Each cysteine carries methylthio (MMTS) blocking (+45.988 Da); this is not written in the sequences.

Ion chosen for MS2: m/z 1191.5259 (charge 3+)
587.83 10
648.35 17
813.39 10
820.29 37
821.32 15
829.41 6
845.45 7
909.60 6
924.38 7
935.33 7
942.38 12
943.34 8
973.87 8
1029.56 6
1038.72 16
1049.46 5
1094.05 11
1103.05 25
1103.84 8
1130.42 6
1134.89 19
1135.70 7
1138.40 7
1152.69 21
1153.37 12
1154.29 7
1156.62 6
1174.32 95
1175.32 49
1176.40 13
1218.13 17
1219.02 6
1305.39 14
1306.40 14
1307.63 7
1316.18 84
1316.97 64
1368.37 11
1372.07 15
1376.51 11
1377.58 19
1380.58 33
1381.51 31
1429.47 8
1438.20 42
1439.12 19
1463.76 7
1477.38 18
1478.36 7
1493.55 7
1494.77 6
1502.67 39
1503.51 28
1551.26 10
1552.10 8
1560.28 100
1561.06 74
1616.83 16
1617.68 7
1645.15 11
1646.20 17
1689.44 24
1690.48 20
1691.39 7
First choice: LGLGIDEDEPVMVEEEKPDTAMPAADGDAEDASR
Match confidence: 90%
Modified residues: none
Monoisotopic mass: 3571.5818 Da
Mass error: -7.3 ppm
Explained intensity: 67%
Bond coverage: 21 of 33
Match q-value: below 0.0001
Order taken from the database: L1-L3, P10-V11, P18-D19, P23-A25, G27-D28, A29-R34
Assignments: 587.83 = y(12)^2+, 648.35 = y(6), 813.39 = b(8), 820.29 = y(8), 821.32 = y(8) isotope, 909.60 = y(18)^2+, 924.38 = b(9)-H2O, 935.33 = y(9), 942.38 = b(9) or b(17)^2+, 973.87 = y(19)^2+, 1038.72 = y(20)^2+, 1094.05 = y(21)-H2O^2+, 1103.05 = y(21)^2+, 1134.89 = y(32)^3+ or b(21)^2+, 1138.40 = b(11), 1152.69 = y(22)^2+, 1174.32 = y(12), 1175.32 = y(12) isotope, 1218.13 = y(23)^2+, 1305.39 = y(13), 1306.40 = y(13) isotope, 1316.18 = y(25)^2+, 1376.51 = y(14), 1377.58 = b(26)^2+, 1380.58 = y(26)^2+, 1438.20 = y(27)^2+, 1477.38 = y(15), 1478.36 = y(15) isotope, 1493.55 = y(28)-H2O^2+, 1502.67 = y(28)^2+, 1560.28 = y(29)^2+, 1616.83 = y(30)^2+, 1645.15 = y(31)^2+, 1689.44 = y(17), 1690.48 = y(17) isotope

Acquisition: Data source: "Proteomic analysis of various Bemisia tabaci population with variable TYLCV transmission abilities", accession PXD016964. Sample species: Bemisia tabaci. Adults ground in liquid nitrogen, TCA-acetone precipitation, urea solubilisation, DTT reduction, MMTS blocking, trypsin digestion, SPE desalting; nanoLC C18 on LTQ Orbitrap Velos, top-10 DDA, triplicate injections with blanks. The sample: material: whole adult insects; medium: cotton seedlings. Proteolysis: trypsin. Spectra were acquired on LTQ Orbitrap Velos. Fragment tolerance: 0.5 m/z.